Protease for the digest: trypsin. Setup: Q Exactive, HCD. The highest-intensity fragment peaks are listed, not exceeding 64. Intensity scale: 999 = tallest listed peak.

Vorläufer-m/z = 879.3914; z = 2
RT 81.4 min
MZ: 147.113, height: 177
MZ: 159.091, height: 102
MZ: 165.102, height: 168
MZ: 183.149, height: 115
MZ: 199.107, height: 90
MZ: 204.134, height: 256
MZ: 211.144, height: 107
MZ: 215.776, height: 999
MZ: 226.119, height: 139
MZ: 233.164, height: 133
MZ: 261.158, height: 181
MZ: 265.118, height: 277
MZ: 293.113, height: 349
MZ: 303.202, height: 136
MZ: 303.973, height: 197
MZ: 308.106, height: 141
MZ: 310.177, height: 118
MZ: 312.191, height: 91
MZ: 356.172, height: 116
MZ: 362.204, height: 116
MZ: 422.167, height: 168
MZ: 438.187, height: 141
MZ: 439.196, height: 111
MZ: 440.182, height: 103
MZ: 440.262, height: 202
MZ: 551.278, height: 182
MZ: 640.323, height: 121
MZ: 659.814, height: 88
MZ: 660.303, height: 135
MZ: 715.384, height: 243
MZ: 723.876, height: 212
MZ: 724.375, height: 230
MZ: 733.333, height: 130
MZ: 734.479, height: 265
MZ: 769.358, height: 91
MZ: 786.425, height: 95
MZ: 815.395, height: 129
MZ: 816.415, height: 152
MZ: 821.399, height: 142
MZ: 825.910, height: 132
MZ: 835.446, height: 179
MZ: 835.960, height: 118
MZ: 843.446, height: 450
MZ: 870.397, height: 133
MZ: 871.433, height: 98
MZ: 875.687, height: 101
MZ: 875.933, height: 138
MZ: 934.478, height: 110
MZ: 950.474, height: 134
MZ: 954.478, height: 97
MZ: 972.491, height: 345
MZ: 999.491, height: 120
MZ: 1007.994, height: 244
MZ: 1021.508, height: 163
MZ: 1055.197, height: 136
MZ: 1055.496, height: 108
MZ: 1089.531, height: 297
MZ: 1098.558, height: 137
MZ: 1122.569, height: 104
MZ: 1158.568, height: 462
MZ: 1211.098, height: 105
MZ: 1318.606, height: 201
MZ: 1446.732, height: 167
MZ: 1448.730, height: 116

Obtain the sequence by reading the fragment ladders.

The precursor ion at m/z 879.3914 carries charge 2+, so its neutral mass is 1756.768 Da.

Beginning at water plus a proton (19.018), read the y ions from the C-terminus:
y1 147.113: +128.095 = K
y2 204.134: +57.021 = G
y3 303.202: +99.068 = V
y4 440.262: +137.060 = H
y6 715.384: +275.122 = maybe F + Q, or K + M(+15.99); order not shown
y7 786.425: +71.041 = A
y8 843.446: +57.021 = G
y9 972.491: +129.045 = E
y10 1158.568: +186.077 = W
y11 1318.606: +160.038 = C(+57.02)
MH+ exceeds the last y ion by 439.17, corresponding to a stretch of undetermined residues

In the b series, reading runs from the N-terminus and begins at a proton (1.007):
b2 293.113: +292.106 = maybe E + Y; order not shown
b3 440.182: +147.069 = F

These singly charged ions give only part of the sequence: [gap 292.106]FC(cam)WEGA[gap 275.122]HVGK.

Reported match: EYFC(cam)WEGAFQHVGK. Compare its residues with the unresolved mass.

EY weighs 292.106, for the gap of 292.106.
FQ weighs 275.127, for the gap of 275.122.
Whole peptide: calculated 1756.767 Da, measured 1756.768.

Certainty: confident, 99%
Peak identities: {"1158.568": "y10", "843.446": "y8", "293.113": "b2", "972.491": "y9", "265.118": "a2", "204.134": "y2", "715.384": "y6", "440.262": "y4", "1318.606": "y11", "147.113": "y1", "422.167": "b3-H2O", "303.202": "y3", "733.333": "y12++", "440.182": "b3", "159.091": "Imm-W", "954.478": "y9-H2O", "786.425": "y7"}
Likely interfering peptide: IPTPLNTSGVQVIC(cam)MK (2+), giving b2 211.144, b3 312.191, y3 438.187, y8 934.478, y10 1122.569